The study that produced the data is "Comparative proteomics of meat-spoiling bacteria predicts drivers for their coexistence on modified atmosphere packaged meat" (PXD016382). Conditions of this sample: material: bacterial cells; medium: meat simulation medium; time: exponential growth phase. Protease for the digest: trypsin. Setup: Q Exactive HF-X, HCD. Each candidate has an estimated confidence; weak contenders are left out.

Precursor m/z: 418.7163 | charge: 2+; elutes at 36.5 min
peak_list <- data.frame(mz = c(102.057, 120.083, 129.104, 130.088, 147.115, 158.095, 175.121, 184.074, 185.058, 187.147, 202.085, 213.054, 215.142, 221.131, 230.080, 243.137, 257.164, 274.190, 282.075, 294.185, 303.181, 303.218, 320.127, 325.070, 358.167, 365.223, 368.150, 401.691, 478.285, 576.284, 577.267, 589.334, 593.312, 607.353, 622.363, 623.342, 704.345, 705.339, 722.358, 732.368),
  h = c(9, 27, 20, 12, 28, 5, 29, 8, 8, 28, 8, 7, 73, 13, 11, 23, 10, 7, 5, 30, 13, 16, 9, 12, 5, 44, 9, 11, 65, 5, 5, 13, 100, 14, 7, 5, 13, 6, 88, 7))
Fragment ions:
147.12	y1+ +K
294.19	y2+ +F
365.22	y3+ +A
607.35	y5+ +EI
230.08	b2+ +ND
129.10	y1-H2O+
130.09	y1-NH3+
213.05	b2-NH3+
202.09	a2+
358.17	internal DEI
102.06	imm E
120.08	imm F
Proposed peptides:
#1 NDEIAFK: firm
Mods: none
Chemical formula: C37H57N9O13
Error: +12.5 ppm
Matched intensity: 27%
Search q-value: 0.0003
Source protein: RNA-binding protein KhpB (jag, A0AAW9K8E4)
Residues: 92-98
Taxon: Carnobacterium maltaromaticum
Neutral mass: 835.418 Da
Order not shown by the fragments: N1-D2, E3-I4